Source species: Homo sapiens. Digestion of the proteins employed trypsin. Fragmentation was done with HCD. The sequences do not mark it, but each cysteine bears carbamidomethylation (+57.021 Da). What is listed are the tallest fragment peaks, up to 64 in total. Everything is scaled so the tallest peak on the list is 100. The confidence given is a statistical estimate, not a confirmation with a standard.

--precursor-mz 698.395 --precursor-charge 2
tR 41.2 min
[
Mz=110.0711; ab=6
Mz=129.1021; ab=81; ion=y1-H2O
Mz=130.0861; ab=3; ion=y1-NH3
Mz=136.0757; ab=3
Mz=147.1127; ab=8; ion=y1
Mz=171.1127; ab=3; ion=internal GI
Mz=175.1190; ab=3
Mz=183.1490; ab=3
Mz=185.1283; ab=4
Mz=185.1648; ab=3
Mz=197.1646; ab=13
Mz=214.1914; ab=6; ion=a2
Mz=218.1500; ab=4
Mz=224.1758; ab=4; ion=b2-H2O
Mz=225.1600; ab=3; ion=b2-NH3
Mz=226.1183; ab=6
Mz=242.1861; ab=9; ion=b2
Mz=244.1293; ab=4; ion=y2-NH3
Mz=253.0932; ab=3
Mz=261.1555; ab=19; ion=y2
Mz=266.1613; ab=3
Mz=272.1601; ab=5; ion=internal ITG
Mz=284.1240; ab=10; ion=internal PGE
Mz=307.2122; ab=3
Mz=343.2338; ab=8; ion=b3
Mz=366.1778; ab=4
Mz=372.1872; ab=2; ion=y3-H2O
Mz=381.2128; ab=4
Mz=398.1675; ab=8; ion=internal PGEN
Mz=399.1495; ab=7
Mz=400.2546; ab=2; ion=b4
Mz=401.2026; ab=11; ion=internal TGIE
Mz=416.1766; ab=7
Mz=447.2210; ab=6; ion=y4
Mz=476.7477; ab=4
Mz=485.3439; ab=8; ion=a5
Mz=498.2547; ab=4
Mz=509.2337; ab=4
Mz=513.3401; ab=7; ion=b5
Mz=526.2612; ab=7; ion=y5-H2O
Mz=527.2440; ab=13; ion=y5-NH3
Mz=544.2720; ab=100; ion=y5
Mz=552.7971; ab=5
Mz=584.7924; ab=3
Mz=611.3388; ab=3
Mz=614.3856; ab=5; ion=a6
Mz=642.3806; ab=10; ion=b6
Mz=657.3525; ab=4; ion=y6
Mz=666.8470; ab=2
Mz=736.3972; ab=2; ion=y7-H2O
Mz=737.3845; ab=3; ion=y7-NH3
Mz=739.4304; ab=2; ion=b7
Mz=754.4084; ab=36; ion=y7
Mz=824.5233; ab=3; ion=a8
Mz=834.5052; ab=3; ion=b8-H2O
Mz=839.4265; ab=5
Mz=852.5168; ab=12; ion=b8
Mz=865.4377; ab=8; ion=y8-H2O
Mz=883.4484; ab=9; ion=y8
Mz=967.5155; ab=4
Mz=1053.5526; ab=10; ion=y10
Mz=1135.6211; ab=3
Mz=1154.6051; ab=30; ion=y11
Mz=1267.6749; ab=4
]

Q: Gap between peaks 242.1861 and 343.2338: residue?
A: Peak-to-peak difference 101.0477; matches threonine (T), residue mass 101.0477.

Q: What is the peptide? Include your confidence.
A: KITGIEPLPGENK (near certain)